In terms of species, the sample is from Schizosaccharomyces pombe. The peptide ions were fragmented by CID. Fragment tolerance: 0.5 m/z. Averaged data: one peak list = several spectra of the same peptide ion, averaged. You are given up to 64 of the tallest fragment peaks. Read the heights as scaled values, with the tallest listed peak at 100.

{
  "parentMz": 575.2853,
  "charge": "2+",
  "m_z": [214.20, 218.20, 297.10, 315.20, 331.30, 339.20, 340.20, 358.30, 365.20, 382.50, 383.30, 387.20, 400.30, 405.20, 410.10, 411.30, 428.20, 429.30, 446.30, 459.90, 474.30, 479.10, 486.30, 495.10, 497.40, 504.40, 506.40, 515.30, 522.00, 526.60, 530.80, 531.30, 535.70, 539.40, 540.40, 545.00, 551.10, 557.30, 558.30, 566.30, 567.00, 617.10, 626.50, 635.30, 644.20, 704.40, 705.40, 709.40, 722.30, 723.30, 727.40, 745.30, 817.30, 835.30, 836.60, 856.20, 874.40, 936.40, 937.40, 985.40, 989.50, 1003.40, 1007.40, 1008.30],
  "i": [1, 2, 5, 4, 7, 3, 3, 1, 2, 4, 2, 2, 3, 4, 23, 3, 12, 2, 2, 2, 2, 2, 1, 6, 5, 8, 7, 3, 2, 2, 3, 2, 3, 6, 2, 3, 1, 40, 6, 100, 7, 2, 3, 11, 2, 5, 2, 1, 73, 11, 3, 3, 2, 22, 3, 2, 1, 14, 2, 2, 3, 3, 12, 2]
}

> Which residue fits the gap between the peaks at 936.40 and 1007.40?
The peaks are 71.00 apart, matching alanine (A) with residue mass 71.04.

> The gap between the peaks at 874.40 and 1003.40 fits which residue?
Gap 129.00: glutamate (E), residue mass 129.04.

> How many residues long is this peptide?
It contains 11 residues.

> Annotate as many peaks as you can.
prec-H2O++ at 566.30 | y6+ at 722.30 | b5-H2O+ at 410.10 | y7+ at 835.30 | y8+ at 936.40 | y9+ at 1007.40 | b5+ at 428.20 | y5+ at 635.30 | y6+ isotope at 723.30 | b4-H2O+ at 297.10 | y3+ at 405.20 | b4+ at 315.20 | b8+ at 745.30 | b6+ at 515.30 | b5-H2O+ isotope at 411.30 | b10+ at 1003.40 | b8-H2O+ at 727.40 | y9-H2O+ at 989.50 | y3-H2O+ at 387.20 | y9+ isotope at 1008.30 | y8+ isotope at 937.40 | b5+ isotope at 429.30 | b10-H2O+ at 985.40 | b9+ at 874.40

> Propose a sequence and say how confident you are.
#1 AAATISETEEK (confident, 99%)

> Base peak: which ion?
The peak at m/z 566.30 is prec-H2O++: the whole peptide after loss of water.

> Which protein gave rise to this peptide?
Cytochrome P450 regulator dap1 (dap1, O13995), residues 152 to 162.

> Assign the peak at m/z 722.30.
The identity of the m/z 722.30 peak is y6+: the last 6 residues (SETEEK), charge 1+.